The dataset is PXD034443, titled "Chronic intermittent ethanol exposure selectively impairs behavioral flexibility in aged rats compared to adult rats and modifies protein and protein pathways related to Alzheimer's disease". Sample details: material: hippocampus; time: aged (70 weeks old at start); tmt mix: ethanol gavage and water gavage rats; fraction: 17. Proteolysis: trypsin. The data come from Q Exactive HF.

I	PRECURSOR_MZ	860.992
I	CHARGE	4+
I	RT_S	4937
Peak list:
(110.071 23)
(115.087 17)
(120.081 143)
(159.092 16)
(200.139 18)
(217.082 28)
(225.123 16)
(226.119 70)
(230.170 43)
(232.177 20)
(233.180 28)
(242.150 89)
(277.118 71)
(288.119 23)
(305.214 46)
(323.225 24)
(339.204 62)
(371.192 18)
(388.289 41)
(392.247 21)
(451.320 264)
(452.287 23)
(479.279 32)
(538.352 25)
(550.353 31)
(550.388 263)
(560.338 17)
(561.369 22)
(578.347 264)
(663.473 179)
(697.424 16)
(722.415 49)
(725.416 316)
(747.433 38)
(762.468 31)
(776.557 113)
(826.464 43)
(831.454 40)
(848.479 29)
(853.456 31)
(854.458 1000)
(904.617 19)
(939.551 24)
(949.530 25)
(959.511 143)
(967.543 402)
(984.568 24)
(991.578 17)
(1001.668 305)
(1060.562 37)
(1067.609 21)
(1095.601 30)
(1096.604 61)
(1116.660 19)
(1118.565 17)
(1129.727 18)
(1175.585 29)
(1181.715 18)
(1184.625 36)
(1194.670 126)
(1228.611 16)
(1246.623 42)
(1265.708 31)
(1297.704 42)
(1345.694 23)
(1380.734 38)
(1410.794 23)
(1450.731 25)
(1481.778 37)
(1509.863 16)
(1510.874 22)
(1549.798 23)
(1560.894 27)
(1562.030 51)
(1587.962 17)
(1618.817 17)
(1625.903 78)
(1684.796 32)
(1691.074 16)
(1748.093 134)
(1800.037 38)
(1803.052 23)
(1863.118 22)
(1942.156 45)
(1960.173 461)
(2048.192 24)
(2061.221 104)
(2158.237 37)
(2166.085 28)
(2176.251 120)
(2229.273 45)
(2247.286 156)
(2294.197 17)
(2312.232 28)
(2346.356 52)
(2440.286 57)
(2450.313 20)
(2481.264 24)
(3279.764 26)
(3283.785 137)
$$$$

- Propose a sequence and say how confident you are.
  [TMTpro]-SSVFELQVADTPDGEK[TMTpro]QPQLIVK[TMTpro] (confidence 99%)

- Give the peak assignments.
  854.458 (b5), 1960.173 (y12), 967.543 (b6), 725.416 (b4), 1001.668 (y6), 578.347 (b3), 451.320 (y1), 550.388 (y2), 663.473 (y3), 2247.286 (y15), 120.081 (imm. F), 959.511 (int. PDGEK[TMTpro]Q), 1748.093 (y10), 1194.670 (b8), 2176.251 (y14), 776.557 (y4), 2061.221 (y13), 242.150 (int. LQ), 277.118 (int. FE), 226.119 (int. QP), 339.204 (int. PQL), 2440.286 (b17), 2346.356 (y16), 1562.030 (y8), 305.214 (tag ion), 1942.156 (y12-H2O), 2229.273 (y15-H2O), 826.464 (a5), 831.454 (int. PDGEK[TMTpro]), 747.433 (int. GEK[TMTpro]Q), 1380.734 (b10), 1481.778 (b11), 2158.237 (y14-H2O), 479.279 (b2), 550.353 (a3), 1265.708 (b9), 1095.601 (b7), 217.082 (int. DT), 2312.232 (b16), 949.530 (b6-H2O), 939.551 (a6), 452.287 (int. PQLI), 288.119 (int. ADT), 1863.118 (y11), 561.369 (int. K[TMTpro]Q), 1067.609 (a7), 392.247 (b1), 904.617 (y5), 371.192 (int. ELQ), 1129.727 (y7), 560.338 (b3-H2O), 697.424 (a4), 1691.074 (y9)

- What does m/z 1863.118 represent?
  m/z 1863.118 is identified as y11, representing the last 11 residues (DGEKQPQLIVK), charge 1+.